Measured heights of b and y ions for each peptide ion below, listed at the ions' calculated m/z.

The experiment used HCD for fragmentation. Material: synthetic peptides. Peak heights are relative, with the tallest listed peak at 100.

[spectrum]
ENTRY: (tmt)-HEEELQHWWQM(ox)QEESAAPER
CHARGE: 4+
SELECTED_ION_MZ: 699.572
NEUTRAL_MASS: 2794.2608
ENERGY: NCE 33
630.321|100.00 (y6+)
759.363|83.98 (y7+)
401.214|75.00 (y3+)
752.862|64.99 (b9++)
816.891|62.99 (b10++)
566.783|60.01 (b7++)
472.251|54.98 (y4+)
659.823|54.00 (b8++)
543.289|50.98 (y5+)
175.119|30.00 (y1+)
890.409|30.00 (b11++)
888.406|27.00 (y8+)
995.500|23.00 (b6+)
544.930|21.00 (b10+++)
754.357|20.00 (b4+)
201.111|16.00 (y3++)
593.942|13.00 (b11+++)
867.441|13.00 (b5+)
313.161|12.00 (b3++)
377.682|11.00 (b4++)
1132.558|11.00 (b7+)
625.314|10.00 (b3+)
954.438|10.00 (b12++)
367.229|7.00 (b1+)
434.224|7.00 (b5++)
498.253|7.00 (b6++)
304.162|6.00 (y2+)
496.272|6.00 (b2+)
502.244|6.00 (b9+++)
1016.464|6.00 (y9+)
236.629|4.00 (y4++)
1018.960|4.00 (b13++)

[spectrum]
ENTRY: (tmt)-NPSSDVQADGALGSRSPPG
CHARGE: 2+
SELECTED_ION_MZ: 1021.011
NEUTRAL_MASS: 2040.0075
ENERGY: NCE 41
344.213|100.00 (b1+)
898.474|91.99 (y10+)
270.145|62.01 (y3+)
730.357|54.00 (b5+)
173.092|27.00 (y2+)
1311.665|21.00 (y14+)
829.425|18.99 (b6+)
957.484|12.00 (b7+)
657.331|10.00 (y7+)
528.298|9.00 (b3+)
1143.548|9.00 (b9+)
615.330|7.00 (b4+)
770.416|7.00 (y8+)
1697.809|7.00 (y18+)
357.177|6.00 (y4+)
441.266|5.00 (b2+)
513.278|5.00 (y5+)
841.453|5.00 (y9+)
1084.538|5.00 (y12+)
1212.597|5.00 (y13+)
1513.724|5.00 (y16+)
1013.501|4.00 (y11+)
600.310|3.00 (y6+)
842.926|3.00 (b15++)
1271.607|3.00 (b11+)

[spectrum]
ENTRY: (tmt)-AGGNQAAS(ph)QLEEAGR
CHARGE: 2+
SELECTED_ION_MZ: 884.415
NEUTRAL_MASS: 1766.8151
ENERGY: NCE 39
175.119|100.00 (y1+)
303.178|77.00 (y3+)
728.389|75.00 (b6+)
432.220|66.99 (y4+)
657.352|62.99 (b5+)
301.207|56.98 (b1+)
529.293|46.00 (b4+)
799.426|32.01 (b7+)
561.263|23.00 (y5+)
358.229|21.00 (b2+)
232.140|18.99 (y2+)
415.250|18.99 (b3+)
802.405|16.00 (y7+)
674.347|15.00 (y6+)